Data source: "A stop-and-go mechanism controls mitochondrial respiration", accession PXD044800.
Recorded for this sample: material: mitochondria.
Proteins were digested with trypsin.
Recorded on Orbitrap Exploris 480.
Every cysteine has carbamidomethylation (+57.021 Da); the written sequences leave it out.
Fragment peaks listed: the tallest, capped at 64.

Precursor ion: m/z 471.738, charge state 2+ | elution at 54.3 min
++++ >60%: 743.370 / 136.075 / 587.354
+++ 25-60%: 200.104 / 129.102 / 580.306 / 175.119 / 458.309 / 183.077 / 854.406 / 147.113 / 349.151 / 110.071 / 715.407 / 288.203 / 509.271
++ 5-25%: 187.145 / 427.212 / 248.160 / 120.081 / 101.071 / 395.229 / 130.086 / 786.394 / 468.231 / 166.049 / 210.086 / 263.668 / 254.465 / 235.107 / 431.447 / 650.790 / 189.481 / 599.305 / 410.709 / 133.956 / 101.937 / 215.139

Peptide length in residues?
It has 8 residues.

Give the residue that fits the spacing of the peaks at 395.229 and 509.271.
The interval measures 114.042 and matches asparagine (N), residue mass 114.043.

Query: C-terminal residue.
The residue is lysine (K).

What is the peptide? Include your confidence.
AQYANFTK, confident, 99%

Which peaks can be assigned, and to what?
y1	147.11
y2	248.16
y3	395.23
y4	509.27
y5	580.31
y6	743.37
b2	200.10
y1-H2O	129.10
y1-NH3	130.09
y7-NH3	854.41
y7-H2O 2+	427.21
b2-NH3	183.08
internal YA	235.11
internal YAN	349.15
immonium Q	101.07
immonium F	120.08
immonium Y	136.08

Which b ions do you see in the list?
b2.

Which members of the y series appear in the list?
y1, y2, y3, y4, y5 and y6.

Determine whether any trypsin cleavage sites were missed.
No missed sites.

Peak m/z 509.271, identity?
The peak at m/z 509.271 is y4: the last 4 residues (NFTK), charge 1+.